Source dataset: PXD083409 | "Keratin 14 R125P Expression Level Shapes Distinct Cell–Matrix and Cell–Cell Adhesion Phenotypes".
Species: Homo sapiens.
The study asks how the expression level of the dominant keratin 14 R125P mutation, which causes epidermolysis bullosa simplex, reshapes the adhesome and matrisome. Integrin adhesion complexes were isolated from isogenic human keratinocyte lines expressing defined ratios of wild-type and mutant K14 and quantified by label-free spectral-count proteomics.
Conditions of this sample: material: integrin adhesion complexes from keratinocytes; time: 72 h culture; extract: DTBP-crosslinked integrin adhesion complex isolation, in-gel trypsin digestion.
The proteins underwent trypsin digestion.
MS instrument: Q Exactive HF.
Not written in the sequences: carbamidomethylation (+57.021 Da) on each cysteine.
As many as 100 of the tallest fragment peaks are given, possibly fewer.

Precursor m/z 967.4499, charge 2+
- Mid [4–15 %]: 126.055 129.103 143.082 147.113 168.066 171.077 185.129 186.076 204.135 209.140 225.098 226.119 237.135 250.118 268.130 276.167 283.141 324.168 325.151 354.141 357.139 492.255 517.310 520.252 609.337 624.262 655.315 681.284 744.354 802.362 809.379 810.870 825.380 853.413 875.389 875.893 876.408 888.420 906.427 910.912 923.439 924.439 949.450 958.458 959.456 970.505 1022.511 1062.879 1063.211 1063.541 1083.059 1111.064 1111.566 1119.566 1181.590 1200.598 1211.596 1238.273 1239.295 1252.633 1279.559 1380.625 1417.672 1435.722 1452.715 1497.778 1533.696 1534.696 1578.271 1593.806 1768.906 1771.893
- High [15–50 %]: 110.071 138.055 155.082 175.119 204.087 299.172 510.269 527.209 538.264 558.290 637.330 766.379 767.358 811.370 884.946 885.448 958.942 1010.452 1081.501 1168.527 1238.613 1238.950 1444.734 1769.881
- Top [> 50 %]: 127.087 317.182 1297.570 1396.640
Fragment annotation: 175.119 (y1 +R); 276.167 (y2 +T); 517.310 (y4 +QL); 809.379 (y6 +M[Dioxidation]E); 1010.452 (y8 +SN); 1081.501 (y9 +A); 1168.527 (y10 +S); 1297.570 (y11 +E); 1396.640 (y12 +V); 1533.696 (y13 +H); 767.358 (y13^2); 810.870 (y14^2 +S); 875.389 (y15^2 +E); 910.912 (y16^2 +A); 185.129 (b2 +LA); 538.264 (b5 +ESH); 637.330 (b6 +V); 766.379 (b7 +E); 853.413 (b8 +S); 924.439 (b9 +A); 1279.559 (y11-H2O); 802.362 (y14-NH3^2); 520.252 (b5-H2O); 906.427 (b9-H2O); 510.269 (a5); 609.337 (a6); 958.458 (p-H2O^2); 958.942 (p-NH3^2); 324.168 (internal SHV); 354.141 (internal ESH); 110.071 (H immonium); 811.370 (y14^2+i); 875.893 (y15^2+i); 1534.696 (y13+i)
Leading candidate: LAESHVESASNM[Dioxidation]EQLTR (90%)
Molecular formula: C77H128N24O32S | Precursor mass error: +0.3 ppm | Share of listed intensity explained: 43% | Bonds covered: 13 of 16 | Organism: Homo sapiens | Residues whose order the peaks leave open: S10-N11, M12-E13, Q14-L15